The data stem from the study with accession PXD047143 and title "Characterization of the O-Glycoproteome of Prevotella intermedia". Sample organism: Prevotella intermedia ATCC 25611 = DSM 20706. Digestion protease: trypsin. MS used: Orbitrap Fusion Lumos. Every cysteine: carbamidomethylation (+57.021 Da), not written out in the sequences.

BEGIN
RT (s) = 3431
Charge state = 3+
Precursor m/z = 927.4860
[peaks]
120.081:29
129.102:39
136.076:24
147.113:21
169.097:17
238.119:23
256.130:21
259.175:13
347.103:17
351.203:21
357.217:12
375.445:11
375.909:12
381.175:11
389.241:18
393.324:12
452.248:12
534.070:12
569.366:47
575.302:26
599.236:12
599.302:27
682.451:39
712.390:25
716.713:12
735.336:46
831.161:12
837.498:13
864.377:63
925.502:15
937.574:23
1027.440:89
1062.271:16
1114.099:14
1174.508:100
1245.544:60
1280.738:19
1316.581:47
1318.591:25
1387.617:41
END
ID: LKEVVLPASITEIAAAFYECGELEK [0.99]
Modifications: only the fixed ones; Elemental formula: C126H202N28O40S; Monoisotopic mass: 2779.4354 Da; Mass error: +0.3 ppm; Intensity explained: 76%; Bond coverage: 14 of 24; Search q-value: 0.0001; Residues whose order the peaks leave open: L1-V5, P7-S9, I10-E12, G21-E22, L23-E24
Fragment assignments: 1174.508 is y9, 1027.440 is y8, 864.377 is y7, 1245.544 is y10, 569.366 is b5, 1316.581 is y11, 735.336 is y6, 1387.617 is y12, 682.451 is b6, 129.102 is y1-H2O, 120.081 is immonium F, 599.302 is internal-PASITE, 575.302 is y5, 136.076 is immonium Y, 937.574 is b9, 238.119 is internal-PAS-H2O, 256.130 is internal-PAS, 147.113 is y1, 1280.738 is b12, 389.241 is y3, 169.097 is internal-PA, 347.103 is internal-ECG